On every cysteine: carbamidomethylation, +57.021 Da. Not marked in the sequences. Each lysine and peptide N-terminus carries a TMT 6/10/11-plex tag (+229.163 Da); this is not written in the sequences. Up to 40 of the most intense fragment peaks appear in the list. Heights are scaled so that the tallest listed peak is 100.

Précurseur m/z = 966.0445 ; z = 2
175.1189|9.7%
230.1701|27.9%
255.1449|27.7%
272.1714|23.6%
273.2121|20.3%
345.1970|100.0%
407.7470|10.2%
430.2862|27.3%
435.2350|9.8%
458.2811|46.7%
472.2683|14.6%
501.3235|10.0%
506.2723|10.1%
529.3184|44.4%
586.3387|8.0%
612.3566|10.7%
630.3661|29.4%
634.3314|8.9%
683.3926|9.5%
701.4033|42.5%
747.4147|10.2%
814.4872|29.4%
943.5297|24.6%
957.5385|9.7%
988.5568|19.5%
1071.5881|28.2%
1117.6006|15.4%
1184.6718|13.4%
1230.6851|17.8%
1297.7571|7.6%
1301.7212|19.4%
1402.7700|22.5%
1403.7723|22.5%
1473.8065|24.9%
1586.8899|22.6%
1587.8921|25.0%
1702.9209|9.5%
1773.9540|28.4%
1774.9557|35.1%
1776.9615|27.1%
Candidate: DLATALEQLLQAYPR (0.99)
PTMs: only the fixed ones | Elemental formula: C84[13C]4H144N21[15N]O26 | Error: +0.9 ppm | Backbone bonds with an ion: 14 of 14 | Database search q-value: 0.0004 | Source protein: BH3-interacting domain death agonist (BID, P55957) | Species: Homo sapiens | Measured neutral mass: 1930.074 Da | Order not shown by the fragments: none
Labelled peaks: 345.1970 [b(1)]; 458.2811 [b(2)]; 529.3184 [b(3)]; 701.4033 [b(5)]; 814.4872 [b(6)]; 630.3661 [b(4)]; 1071.5881 [b(8)]; 230.1701 [whole tag]; 255.1449 [y(2)-NH3]; 430.2862 [a(2)]; 1587.8921 [y(14) 13C]; 1473.8065 [y(13)]; 943.5297 [b(7)]; 272.1714 [y(2)]; 1586.8899 [y(14)]; 1403.7723 [y(12) 13C]; 1402.7700 [y(12)]; 988.5568 [y(8)]; 1301.7212 [y(11)]; 1230.6851 [y(10)]; 1117.6006 [y(9)]; 1184.6718 [b(9)]; 612.3566 [b(4)-H2O]; 747.4147 [y(6)]; 506.2723 [y(4)]; 501.3235 [a(3)]; 435.2350 [y(3)]; 957.5385 [prec-NH3²⁺]; 175.1189 [y(1)]; 683.3926 [b(5)-H2O]; 634.3314 [y(5)]; 1297.7571 [b(10)]

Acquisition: The material is from Homo sapiens. Cleavage enzyme: trypsin. The peptide ions were fragmented by HCD; the mass spectrometer was Q Exactive.